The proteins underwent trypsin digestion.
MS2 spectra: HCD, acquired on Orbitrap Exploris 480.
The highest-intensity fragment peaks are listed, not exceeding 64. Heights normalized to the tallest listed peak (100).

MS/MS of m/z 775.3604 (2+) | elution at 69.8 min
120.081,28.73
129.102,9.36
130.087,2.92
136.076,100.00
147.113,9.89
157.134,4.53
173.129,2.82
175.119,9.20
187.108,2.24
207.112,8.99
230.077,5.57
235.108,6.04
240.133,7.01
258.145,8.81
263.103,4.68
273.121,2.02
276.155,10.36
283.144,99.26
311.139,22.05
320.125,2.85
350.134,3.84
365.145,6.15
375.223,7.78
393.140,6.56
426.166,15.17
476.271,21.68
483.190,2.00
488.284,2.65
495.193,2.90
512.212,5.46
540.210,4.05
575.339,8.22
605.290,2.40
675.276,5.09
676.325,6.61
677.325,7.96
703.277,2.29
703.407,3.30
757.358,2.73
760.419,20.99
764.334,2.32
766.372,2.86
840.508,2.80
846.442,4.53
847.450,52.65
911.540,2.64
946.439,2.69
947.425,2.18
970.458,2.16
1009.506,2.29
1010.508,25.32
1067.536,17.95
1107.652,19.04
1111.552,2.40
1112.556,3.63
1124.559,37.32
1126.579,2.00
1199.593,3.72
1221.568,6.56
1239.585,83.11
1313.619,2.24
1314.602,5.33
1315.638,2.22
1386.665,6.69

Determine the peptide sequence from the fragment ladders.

With m/z 775.3604 and charge 2+, the precursor has a neutral mass of 1548.706 Da.

Reading the y ions from the C-terminus, with water plus a proton (19.018) as the start:
y1 147.113: +128.095 = K
y2 276.155: +129.042 = E
y3 375.223: +99.068 = V
y4 476.271: +101.048 = T
y5 575.339: +99.068 = V
y7 760.419: +185.080 = a gap that fits A + N, or G + Q (order open)
y8 847.450: +87.031 = S
y9 1010.508: +163.058 = Y
y10 1067.536: +57.028 = G
y11 1124.559: +57.023 = G
y12 1239.585: +115.026 = D
y13 1386.665: +147.080 = F
From the end of the y ladder to the whole peptide (MH+): 163.05 = Y

From a start of one proton (1.007), the b ions read from the N-terminal end:
b2 311.139: +310.132 = a gap that fits F + Y (order open)
b3 426.166: +115.027 = D
b4 483.190: +57.024 = G
b5 540.210: +57.020 = G
b6 703.277: +163.067 = Y

The steps fix YFDGGYS{185.080}VTVEK, where a mass stands for residues that they leave open.

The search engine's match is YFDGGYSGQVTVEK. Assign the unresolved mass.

185.080: GQ, 185.080 by calculation
Total: 1548.710 Da calculated, 1548.706 Da from the precursor.

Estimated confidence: high
Ions assigned:
| m/z | ion |
|---|---|
| 120.081 | imm F |
| 129.102 | y1-H2O |
| 130.087 | y1-NH3 |
| 136.076 | imm Y |
| 147.113 | y1 |
| 230.077 | int(DGG) |
| 235.108 | int(FD-CO) |
| 258.145 | y2-H2O |
| 263.103 | int(FD) |
| 273.121 | int(SGQ) |
| 276.155 | y2 |
| 283.144 | a2 |
| 311.139 | b2 |
| 320.125 | int(FDG) |
| 365.145 | int(GGYS) |
| 375.223 | y3 |
| 393.140 | int(DGGY) |
| 426.166 | b3 |
| 476.271 | y4 |
| 483.190 | b4 |
| 512.212 | a5 |
| 540.210 | b5 |
| 575.339 | y5 |
| 675.276 | a6 |
| 703.277 | b6 |
| 760.419 | y7 |
| 847.450 | y8 |
| 1010.508 | y9 |
| 1067.536 | y10 |
| 1124.559 | y11 |
| 1221.568 | y12-H2O |
| 1239.585 | y12 |
| 1386.665 | y13 |